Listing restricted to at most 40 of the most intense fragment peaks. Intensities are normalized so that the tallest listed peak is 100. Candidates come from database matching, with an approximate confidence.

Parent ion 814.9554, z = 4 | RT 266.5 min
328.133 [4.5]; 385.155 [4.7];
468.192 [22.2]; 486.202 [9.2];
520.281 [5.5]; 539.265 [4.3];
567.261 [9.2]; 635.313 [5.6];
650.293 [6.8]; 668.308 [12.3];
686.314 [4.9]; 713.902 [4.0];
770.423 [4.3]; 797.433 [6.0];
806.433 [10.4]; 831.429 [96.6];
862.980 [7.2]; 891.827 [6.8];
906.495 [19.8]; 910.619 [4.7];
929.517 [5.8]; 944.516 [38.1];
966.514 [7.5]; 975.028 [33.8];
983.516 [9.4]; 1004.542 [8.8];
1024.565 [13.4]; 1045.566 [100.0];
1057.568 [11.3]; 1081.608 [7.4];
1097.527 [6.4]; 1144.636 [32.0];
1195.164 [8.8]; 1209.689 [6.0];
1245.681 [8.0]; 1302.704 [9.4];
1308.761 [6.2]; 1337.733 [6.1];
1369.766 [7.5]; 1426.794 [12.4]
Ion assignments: 944.516 = b18^2, 975.028 = y18^2, 906.495 = y17^2, 1024.565 = y19^2, 1426.794 = y13, 1057.568 = b20^2, 806.433 = y15^2, 983.516 = b9, 1195.164 = y22^2, 1369.766 = y12, 966.514 = y18-NH3^2, 862.980 = y16^2, 891.827 = y25^3, 1308.761 = b12, 797.433 = y15-H2O^2, 1209.689 = b11, 929.517 = y26^3, 713.902 = y13^2
Interpretation: VKQDLGNIDILVHSLANGPEVTKPLLETSR [90%]
Formula: C143H242N40O46
Precursor error: +3.0 ppm
Intensity explained: 37%
Backbone bonds with an ion: 12 of 29
Species: Toxoplasma gondii
Measured neutral mass: 3255.792 Da

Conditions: Organisms in this study: Homo sapiens and Toxoplasma gondii RH. Sample details: strain: RH AP2XII-1 mAID / AP2XI-2 mAID; material: infected human foreskin fibroblast cells; genotype: AP2XII-1 and AP2XI-2 conditional double knockdown (auxin-inducible degron); treatment: indole-3-acetic acid (AP2 depletion); time: 48 h; medium: DMEM with 10% fetal bovine serum. Digested with trypsin. Spectra from Q Exactive HF.